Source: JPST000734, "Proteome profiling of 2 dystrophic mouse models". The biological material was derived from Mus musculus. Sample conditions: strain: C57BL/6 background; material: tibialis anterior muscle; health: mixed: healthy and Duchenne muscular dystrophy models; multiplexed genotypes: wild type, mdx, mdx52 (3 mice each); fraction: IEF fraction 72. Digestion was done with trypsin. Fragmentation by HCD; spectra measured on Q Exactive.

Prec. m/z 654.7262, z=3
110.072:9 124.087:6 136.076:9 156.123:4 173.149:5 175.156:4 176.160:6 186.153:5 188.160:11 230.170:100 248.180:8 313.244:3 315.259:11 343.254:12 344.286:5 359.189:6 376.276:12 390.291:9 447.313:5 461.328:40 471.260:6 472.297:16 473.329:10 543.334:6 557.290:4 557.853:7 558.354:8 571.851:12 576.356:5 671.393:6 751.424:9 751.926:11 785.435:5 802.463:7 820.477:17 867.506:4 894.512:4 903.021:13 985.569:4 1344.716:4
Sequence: no reliable match
Observed mass: 1961.157 Da